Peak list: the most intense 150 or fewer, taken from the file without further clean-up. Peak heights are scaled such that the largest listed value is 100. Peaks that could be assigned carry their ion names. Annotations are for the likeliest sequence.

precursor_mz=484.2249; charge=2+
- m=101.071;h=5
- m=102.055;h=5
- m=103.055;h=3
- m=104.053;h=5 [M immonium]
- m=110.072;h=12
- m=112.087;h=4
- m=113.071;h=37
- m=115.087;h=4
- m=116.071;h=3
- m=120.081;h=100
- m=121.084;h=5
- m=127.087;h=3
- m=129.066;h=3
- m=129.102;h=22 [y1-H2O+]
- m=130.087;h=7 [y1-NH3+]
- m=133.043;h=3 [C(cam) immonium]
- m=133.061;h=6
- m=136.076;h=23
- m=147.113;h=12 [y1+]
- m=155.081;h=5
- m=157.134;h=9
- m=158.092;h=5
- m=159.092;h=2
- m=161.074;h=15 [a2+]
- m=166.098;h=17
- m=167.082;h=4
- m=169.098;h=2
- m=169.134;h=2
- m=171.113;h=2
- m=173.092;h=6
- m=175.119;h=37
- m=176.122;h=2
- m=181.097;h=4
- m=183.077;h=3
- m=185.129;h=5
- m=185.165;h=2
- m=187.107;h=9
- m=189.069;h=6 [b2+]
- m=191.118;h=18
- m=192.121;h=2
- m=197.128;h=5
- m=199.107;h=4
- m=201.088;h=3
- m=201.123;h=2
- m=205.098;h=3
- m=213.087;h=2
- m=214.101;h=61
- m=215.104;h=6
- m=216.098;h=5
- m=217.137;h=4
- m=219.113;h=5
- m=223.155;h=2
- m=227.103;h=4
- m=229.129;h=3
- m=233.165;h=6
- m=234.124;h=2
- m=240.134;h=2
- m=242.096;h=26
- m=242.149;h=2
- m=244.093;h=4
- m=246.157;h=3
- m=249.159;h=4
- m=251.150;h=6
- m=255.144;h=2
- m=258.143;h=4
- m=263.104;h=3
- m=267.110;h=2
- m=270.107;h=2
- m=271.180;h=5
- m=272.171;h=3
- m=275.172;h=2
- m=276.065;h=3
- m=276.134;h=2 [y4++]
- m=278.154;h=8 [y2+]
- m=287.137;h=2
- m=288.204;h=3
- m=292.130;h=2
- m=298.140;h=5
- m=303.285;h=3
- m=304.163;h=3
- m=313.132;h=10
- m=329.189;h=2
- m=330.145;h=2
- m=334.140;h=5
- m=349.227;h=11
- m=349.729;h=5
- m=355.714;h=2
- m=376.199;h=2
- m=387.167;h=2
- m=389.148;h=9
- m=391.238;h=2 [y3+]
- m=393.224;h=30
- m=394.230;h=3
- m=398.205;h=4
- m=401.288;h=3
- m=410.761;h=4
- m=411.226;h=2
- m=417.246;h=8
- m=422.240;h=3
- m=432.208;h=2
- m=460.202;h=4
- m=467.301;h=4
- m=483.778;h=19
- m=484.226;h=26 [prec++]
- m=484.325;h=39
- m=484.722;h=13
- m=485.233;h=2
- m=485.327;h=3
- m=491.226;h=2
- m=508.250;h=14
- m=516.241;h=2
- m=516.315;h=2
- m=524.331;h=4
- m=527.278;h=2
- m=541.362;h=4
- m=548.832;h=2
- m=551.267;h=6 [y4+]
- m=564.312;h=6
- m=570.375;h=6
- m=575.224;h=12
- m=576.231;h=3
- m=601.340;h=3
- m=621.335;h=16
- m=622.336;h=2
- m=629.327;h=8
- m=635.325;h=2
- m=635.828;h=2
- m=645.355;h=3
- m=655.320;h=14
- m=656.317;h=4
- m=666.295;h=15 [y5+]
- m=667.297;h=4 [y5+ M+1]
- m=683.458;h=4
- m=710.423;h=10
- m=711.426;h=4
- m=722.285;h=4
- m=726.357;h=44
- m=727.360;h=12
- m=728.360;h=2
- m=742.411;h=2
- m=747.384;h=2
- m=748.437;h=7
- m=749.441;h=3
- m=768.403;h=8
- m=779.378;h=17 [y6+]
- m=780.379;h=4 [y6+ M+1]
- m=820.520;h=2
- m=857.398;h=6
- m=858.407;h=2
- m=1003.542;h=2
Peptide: GMIDC(cam)LMK
Match probability: 90%
Runners-up: nothing close
Modified residues: carbamidomethylation on C5 | Formula: C39H70N10O12S3 | Calculated monoisotopic mass: 966.4337 Da | Intensity explained: 14% | Backbone bonds with an ion: 6 of 7 | From protein: Mitochondrial glutamate carrier 2 (SLC25A18, Q9H1K4) | Position in protein: 47-54
Looks chimeric with: KGADSGLLPEPVIR, charge 3, m/z 484.61; its peaks: y1+ 175.119, y2+ 288.204, y4+ 484.325, b6+ 516.241, b7+ 629.327, y6+ 710.423, b8+ 742.411

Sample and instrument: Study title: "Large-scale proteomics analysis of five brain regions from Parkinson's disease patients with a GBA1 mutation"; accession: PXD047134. The sample derives from Homo sapiens. Sample details: material: brain tissue; clinical group: idiopathic Parkinson's disease. Digestion enzyme: trypsin. Mass spectrometer Q Exactive HF, fragmentation HCD.